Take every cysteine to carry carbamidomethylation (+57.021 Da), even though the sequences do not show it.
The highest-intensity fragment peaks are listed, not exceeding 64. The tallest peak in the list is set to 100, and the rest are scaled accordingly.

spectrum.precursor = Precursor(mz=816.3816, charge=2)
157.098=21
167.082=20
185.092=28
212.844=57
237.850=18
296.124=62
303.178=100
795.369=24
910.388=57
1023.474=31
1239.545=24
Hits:
1. (pyro)-QLAPSELDTFEDQR | 0.90
Mods: cyclisation to pyroglutamate on the N-terminus
Chemical formula: C70H106N18O27
Monoisotopic mass: 1630.7475 Da
Bonds covered: 5 of 13
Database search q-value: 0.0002
Source protein: Large ribosomal subunit protein uL29 (rpmC, A0A147EWG0)
Location: 7-20
Observed mass: 1630.749 Da
Assigned peaks:
157.098=21 "int PS-CO"
167.082=20 "int PS-H2O"
185.092=28 "int PS"
212.844=57 "?"
237.850=18 "?"
296.124=62 "?"
303.178=100 "y2"
795.369=24 "y6"
910.388=57 "y7"
1023.474=31 "y8"
1239.545=24 "y10"

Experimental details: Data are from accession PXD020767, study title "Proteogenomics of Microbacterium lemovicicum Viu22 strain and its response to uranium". Sample from Microbacterium sp. LEw-1055. Sample conditions: strain: Viu22. The peptides come from proteins digested with trypsin. The data come from Q Exactive HF.